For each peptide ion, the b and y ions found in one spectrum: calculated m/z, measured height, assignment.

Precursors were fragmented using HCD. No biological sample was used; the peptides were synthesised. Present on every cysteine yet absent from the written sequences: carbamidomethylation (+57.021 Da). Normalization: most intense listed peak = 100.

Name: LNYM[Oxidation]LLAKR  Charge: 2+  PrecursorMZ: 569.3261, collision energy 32
175.119/47.0 (y1+)
228.134/100.0 (b2+)
300.713/3.0 (y5++)
303.214/16.0 (y2+)
374.251/50.0 (y3+)
391.198/25.0 (b3+)
455.763/73.0 (y7++)
487.335/65.0 (y4+)
512.784/56.0 (y8++)
538.233/14.0 (b4+)
600.419/95.0 (y5+)
651.317/6.0 (b5+)
747.455/48.0 (y6+)
764.401/2.0 (b6+)
910.518/54.0 (y7+)
1024.561/15.0 (y8+)

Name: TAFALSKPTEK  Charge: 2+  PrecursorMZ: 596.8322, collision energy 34
147.113/10.0 (y1+)
173.092/55.0 (b2+)
276.155/6.0 (y2+)
320.160/47.0 (b3+)
345.195/3.0 (y6++)
377.203/6.0 (y3+)
391.198/18.0 (b4+)
401.737/15.0 (y7++)
437.256/19.0 (y8++)
459.258/2.0 (b9++)
474.256/100.0 (y4+)
504.282/3.0 (b5+)
510.790/36.0 (y9++)
546.308/8.0 (y10++)
602.351/19.0 (y5+)
689.383/56.0 (y6+)
802.467/48.0 (y7+)
873.504/45.0 (y8+)
1020.572/24.0 (y9+)
1091.609/2.0 (y10+)

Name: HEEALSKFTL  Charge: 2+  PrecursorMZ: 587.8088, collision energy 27
132.102/91.0 (y1+)
233.150/41.0 (y2+)
267.109/66.0 (b2+)
380.218/13.0 (y3+)
396.151/15.0 (b3+)
398.203/5.0 (b7++)
467.188/17.0 (b4+)
471.738/59.0 (b8++)
522.261/100.0 (b9++)
580.273/49.0 (b5+)
595.345/15.0 (y5+)
667.305/38.0 (b6+)
708.429/9.0 (y6+)
779.466/10.0 (y7+)
795.400/48.0 (b7+)
908.509/37.0 (y8+)
942.468/19.0 (b8+)
1037.551/27.0 (y9+)
1043.516/38.0 (b9+)

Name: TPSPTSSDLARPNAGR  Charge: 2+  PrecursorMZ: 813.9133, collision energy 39
175.119/57.0 (y1+)
199.108/71.0 (b2+)
286.140/28.0 (b3+)
303.178/11.0 (y3+)
427.751/84.0 (y8++)
514.273/100.0 (y5+)
662.828/17.0 (b13++)
671.347/43.0 (y13++)
714.863/26.0 (y14++)
763.390/30.0 (y15++)
854.495/18.0 (y8+)
1324.649/24.0 (b13+)
1452.708/11.0 (b15+)

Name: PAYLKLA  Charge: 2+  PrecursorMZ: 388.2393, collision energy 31
169.097/85.0 (b2+)
203.139/18.0 (y2+)
331.234/35.0 (y3+)
332.160/100.0 (b3+)
343.715/14.0 (b6++)
444.318/10.0 (y4+)
445.245/14.0 (b4+)
607.381/12.0 (y5+)
678.419/9.0 (y6+)

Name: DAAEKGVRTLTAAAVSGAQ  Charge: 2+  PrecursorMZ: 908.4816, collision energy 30
147.076/72.0 (y1+)
187.071/17.0 (b2+)
218.114/33.0 (y2+)
258.108/17.0 (b3+)
275.135/13.0 (y3+)
362.167/60.0 (y4+)
387.151/14.0 (b4+)
461.235/26.0 (y5+)
532.273/12.0 (y6+)
603.310/10.0 (y7+)
607.330/9.0 (b12++)
642.849/53.0 (b13++)
678.367/100.0 (b14++)
715.410/6.0 (y15++)
727.902/40.0 (b15++)
771.418/20.0 (b16++)
799.928/38.0 (b17++)
835.447/31.0 (b18++)
850.968/12.0 (y18++)
1041.569/8.0 (b10+)
1142.616/10.0 (b11+)
1145.627/11.0 (y12+)
1213.654/20.0 (b12+)
1284.691/23.0 (b13+)
1301.717/20.0 (y14+)
1355.728/39.0 (b14+)
1454.796/39.0 (b15+)
1541.828/9.0 (b16+)
1669.887/9.0 (b18+)